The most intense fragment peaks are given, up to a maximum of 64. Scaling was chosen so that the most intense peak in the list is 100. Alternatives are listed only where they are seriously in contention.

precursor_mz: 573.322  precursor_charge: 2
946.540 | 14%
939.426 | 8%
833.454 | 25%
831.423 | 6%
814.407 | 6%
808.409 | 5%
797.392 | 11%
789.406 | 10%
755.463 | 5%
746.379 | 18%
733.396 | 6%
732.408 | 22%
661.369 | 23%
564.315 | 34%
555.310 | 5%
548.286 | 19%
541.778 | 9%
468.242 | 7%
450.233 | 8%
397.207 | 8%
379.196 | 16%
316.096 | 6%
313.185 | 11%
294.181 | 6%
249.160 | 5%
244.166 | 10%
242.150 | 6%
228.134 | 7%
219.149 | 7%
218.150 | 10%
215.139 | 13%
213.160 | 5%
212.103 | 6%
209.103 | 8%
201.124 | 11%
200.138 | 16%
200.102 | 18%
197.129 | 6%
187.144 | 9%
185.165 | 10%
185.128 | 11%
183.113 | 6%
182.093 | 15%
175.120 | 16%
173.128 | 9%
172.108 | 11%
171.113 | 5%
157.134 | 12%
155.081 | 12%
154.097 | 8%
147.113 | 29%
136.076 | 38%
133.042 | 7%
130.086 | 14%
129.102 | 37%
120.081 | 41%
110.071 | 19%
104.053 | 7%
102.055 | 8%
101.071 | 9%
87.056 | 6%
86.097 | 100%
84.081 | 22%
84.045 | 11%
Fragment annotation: y1 +K at 147.113 | y2 +A at 218.150 | y5 +GC(cam)I at 548.286 | y6 +L at 661.369 | y7 +A at 732.408 | y8 +T at 833.454 | y9 +L at 946.540 | b2 +QA at 200.102 | b3 +L at 313.185 | y1-H2O at 129.102 | y1-NH3 at 130.086 | y2-H2O at 200.138 | y2-NH3 at 201.124 | b2-H2O at 182.093 | b4-NH3 at 397.207 | b5-NH3 at 468.242 | b8-H2O at 797.392 | a1 at 101.071 | a2 at 172.108 | parent-H2O++ at 564.315 | int AL-CO at 157.134 | int LG at 171.113 | int AL at 185.128 | int LT-CO at 187.144 | int LT-H2O at 197.129 | int LT at 215.139 | int ALG at 242.150 | immonium Q-NH3 at 84.045 | immonium K-NH3 at 84.081 | immonium L/I at 86.097 | immonium C(cam) at 133.042
Peptide matches:
- QALTALGC(cam)IAK | high
Explained intensity: 61% | Source protein: Sperm-associated antigen 6 (100119191, A0A7M7G823) | Residues: 228-238 | Precursor neutral mass: 1144.629 Da | Order not shown by the fragments: Q1-A2, G7-I9

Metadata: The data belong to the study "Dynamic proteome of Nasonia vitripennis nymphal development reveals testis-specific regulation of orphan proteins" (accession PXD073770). Sample origin: Nasonia vitripennis. Digestion was done with trypsin. Instrument = Q Exactive HF.